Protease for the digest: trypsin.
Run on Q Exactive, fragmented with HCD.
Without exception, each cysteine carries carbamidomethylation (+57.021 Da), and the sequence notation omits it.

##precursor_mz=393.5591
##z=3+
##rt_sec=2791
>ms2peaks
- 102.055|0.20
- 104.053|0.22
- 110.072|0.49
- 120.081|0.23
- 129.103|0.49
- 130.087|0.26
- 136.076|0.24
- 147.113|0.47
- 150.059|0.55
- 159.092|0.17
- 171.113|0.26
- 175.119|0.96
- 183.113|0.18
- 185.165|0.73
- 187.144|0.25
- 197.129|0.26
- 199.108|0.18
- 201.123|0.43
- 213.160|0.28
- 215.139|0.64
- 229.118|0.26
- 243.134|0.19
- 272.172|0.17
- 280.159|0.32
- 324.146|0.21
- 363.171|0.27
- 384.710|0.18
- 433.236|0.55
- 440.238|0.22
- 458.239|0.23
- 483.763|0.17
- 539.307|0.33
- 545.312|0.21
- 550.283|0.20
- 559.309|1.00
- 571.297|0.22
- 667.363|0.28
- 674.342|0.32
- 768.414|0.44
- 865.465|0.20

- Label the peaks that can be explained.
  110.072 -> immonium H; 175.119 -> y1+; 185.165 -> a2+; 213.160 -> b2+; 384.710 -> y6++; 433.236 -> y7++; 440.238 -> y3+; 483.763 -> y8++; 539.307 -> y4+; 667.363 -> y5+; 768.414 -> y6+; 865.465 -> y7+

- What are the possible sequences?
  VLTPTQVQHR (confident, 99%)

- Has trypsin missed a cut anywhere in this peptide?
  No, none.

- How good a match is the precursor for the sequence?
  With a calculated m/z of 393.5595, the error comes to -1.1 ppm.